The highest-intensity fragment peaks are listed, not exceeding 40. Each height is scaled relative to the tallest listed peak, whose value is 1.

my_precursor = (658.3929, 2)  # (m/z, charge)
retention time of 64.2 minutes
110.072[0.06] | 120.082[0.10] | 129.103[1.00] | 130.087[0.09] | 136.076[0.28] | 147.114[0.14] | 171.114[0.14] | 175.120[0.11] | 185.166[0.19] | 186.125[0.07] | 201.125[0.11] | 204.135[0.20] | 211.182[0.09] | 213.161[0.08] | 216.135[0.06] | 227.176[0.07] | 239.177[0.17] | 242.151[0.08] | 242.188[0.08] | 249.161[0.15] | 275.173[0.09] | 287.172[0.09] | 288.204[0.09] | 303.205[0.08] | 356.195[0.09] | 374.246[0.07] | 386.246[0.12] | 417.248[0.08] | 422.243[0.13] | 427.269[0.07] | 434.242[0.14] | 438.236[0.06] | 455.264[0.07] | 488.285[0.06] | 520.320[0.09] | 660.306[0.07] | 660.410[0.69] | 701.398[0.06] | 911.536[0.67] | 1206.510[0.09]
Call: YLKPLLNGEIR (prob. 99%)
Formula: C61H102N16O16 | Calculated monoisotopic mass: 1314.7660 Da | Intensity explained: 25% | Measured neutral mass: 1314.771 Da | Order not fixed by the main ion series: Y1-L2, P4-L5, L6-G8
Assignments:
y8	911.536
Y immonium	136.076
a2	249.161
y1	175.120
y9(2+)	520.320
y2	288.204
y3	417.248
y6	701.398

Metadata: Derived from Candida albicans. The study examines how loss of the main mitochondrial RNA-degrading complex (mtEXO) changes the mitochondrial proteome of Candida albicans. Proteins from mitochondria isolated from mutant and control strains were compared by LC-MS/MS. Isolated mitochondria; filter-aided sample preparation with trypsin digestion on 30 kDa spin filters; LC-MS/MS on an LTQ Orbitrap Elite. Experimental condition: material: isolated mitochondria; extract: FASP trypsin digest. Proteins were digested with trypsin. Data were collected with HCD fragmentation on LTQ Orbitrap Elite.